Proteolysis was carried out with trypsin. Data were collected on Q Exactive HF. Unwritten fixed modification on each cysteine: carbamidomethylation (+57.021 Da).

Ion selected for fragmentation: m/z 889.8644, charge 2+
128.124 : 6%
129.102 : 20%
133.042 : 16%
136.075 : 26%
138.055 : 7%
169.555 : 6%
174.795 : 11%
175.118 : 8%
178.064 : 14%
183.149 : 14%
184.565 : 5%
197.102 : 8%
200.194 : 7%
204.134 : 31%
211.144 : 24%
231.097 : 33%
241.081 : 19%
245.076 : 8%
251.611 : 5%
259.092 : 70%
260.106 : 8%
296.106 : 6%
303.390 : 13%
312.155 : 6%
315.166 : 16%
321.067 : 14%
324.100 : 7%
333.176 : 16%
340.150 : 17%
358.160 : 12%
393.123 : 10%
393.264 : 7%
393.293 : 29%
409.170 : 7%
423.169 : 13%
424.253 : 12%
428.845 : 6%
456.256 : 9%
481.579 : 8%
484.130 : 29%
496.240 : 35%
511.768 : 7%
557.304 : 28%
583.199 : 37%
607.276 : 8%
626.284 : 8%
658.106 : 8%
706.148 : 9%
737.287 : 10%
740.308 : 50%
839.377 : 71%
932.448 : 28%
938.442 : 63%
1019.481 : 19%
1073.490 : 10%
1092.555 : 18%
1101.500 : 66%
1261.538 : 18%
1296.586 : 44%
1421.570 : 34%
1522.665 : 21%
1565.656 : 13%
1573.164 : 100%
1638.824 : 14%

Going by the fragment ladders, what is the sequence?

Since the precursor at m/z 889.8644 has charge 2+, its neutral mass is 1777.714 Da.

y series read C-terminus first; origin at water plus a proton (19.018):
y2 204.134: +185.116 = a gap, perhaps G + K
y3 333.176: +129.042 = E
y4 496.240: +163.064 = Y
y6 740.308: +244.068 = a gap, perhaps D + E
y7 839.377: +99.069 = V
y8 938.442: +99.065 = V
y9 1101.500: +163.058 = Y
y10 1261.538: +160.038 = C(+57.02)
y11 1421.570: +160.032 = C(+57.02)
MH+ - last y ion: 357.15 = unidentified residues

b-ion series, N-terminus onward, starting at 1.007 (a proton):
b2 259.092: +258.085 = a gap consistent with E + E
b3 358.160: +99.068 = V

Reading, N- to C-terminus: (258.085 Da)VCCYVV(244.068 Da)YE(185.116 Da) (unresolved stretches are given as masses).

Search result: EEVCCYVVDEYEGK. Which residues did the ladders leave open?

258.085 Da is EE, whose residues add up to 258.085.
244.068 Da is DE, whose residues add up to 244.070.
185.116 Da is GK, whose residues add up to 185.116.
Peptide mass: 1777.718 Da (calculated).

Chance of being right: 99%
Labelled peaks: y2 (204.134); y3 (333.176); y4 (496.240); y6 (740.308); y7 (839.377); y8 (938.442); y9 (1101.500); y10 (1261.538); y11 (1421.570); b2 (259.092); b3 (358.160); y1-H2O (129.102); y3-H2O (315.166); y5-H2O (607.276); b2-H2O (241.081); b3-H2O (340.150); a2 (231.097); int. DE (245.076); int. VC (260.106); int. CY-CO (296.106); int. CC (321.067); int. CY (324.100); int. CYV (423.169); int. CCY (484.130); int. VCCY (583.199); imm C(cam) (133.042); imm Y (136.075)
Probable co-eluting peptide: AWPEGGYSPYDTPSPR, 2+, precursor 890.40. Ions: y1 (175.118); y4 (456.256); y5 (557.304); y8 (932.448); y9 (1019.481); y12 (1296.586)